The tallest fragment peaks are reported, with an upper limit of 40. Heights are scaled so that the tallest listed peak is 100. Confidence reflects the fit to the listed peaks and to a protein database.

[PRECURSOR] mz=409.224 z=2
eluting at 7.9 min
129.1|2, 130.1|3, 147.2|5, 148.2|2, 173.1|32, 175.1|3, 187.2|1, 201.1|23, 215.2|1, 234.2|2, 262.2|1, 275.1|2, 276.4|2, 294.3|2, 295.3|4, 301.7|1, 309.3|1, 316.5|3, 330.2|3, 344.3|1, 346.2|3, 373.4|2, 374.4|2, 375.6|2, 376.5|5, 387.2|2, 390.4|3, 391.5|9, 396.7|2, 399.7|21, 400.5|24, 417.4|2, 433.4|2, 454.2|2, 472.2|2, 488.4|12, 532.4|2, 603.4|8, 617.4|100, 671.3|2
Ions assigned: 147.2 [y1] | 346.2 [y3] | 417.4 [y4] | 488.4 [y5] | 617.4 [y6] | 201.1 [b2] | 330.2 [b3] | 472.2 [b5] | 671.3 [b7] | 130.1 [y1-17] | 173.1 [a2] | 400.5 [p-18(2+)]
Potential peptides: {"SIEAAAQK": "99%"}
PTMs: none; Calculated mass: 816.4341 Da; Neutral mass: 816.433 Da; Stretches of unproven order: S1-I2, A6-Q7

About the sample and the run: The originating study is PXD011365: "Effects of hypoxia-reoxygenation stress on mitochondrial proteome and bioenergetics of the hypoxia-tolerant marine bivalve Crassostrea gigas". Species of origin: Magallana gigas. Experimental condition: material: gill mitochondria. The digesting enzyme was trypsin. Fragmentation: CID. Fragment masses are of low resolution, good to about 0.5 m/z.